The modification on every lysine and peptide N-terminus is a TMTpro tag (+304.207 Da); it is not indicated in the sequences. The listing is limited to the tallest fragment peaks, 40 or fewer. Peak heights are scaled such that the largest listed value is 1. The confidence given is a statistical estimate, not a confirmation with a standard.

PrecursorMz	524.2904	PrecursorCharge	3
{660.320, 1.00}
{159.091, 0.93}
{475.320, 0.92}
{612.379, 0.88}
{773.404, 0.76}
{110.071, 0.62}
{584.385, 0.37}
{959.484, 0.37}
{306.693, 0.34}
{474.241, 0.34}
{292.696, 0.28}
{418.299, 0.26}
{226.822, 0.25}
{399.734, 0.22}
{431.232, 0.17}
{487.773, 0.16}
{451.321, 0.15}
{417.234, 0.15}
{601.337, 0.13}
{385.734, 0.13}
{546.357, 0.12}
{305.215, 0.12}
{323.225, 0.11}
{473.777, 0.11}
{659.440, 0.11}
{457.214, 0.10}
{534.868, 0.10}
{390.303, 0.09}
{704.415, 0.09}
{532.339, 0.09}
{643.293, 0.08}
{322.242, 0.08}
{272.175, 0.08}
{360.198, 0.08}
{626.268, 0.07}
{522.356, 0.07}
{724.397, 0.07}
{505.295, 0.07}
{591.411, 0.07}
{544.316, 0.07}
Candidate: IGHWLWNQGR 0.99
Modifications: only the fixed ones
Precursor error: +0.3 ppm
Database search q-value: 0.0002
Measured neutral mass: 1569.849 Da
Order taken from the database: Q8-R10
Annotated peaks:
{660.320, 1.00} (y(5))
{159.091, 0.93} (W immonium)
{475.320, 0.92} (b(2))
{612.379, 0.88} (b(3))
{773.404, 0.76} (y(6))
{110.071, 0.62} (H immonium)
{584.385, 0.37} (a(3))
{959.484, 0.37} (y(7))
{306.693, 0.34} (b(3)^2+)
{474.241, 0.34} (y(4))
{292.696, 0.28} (unknown)
{418.299, 0.26} (b(1))
{226.822, 0.25} (unknown)
{399.734, 0.22} (b(4)^2+)
{431.232, 0.17} (unknown)
{487.773, 0.16} (unknown)
{451.321, 0.15} (unknown)
{417.234, 0.15} (unknown)
{601.337, 0.13} (unknown)
{385.734, 0.13} (unknown)
{546.357, 0.12} (unknown)
{305.215, 0.12} (whole tag)
{323.225, 0.11} (unknown)
{473.777, 0.11} (unknown)
{659.440, 0.11} (unknown)
{457.214, 0.10} (y(4)-NH3)
{534.868, 0.10} (unknown)
{390.303, 0.09} (a(1))
{704.415, 0.09} (unknown)
{532.339, 0.09} (unknown)
{643.293, 0.08} (y(5)-NH3)
{322.242, 0.08} (unknown)
{272.175, 0.08} (unknown)
{360.198, 0.08} (y(3))
{626.268, 0.07} (unknown)
{522.356, 0.07} (unknown)
{724.397, 0.07} (unknown)
{505.295, 0.07} (unknown)
{591.411, 0.07} (unknown)
{544.316, 0.07} (unknown)

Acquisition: The protein sample was treated with trypsin for digestion. Mass spectrometer: Orbitrap Fusion Lumos.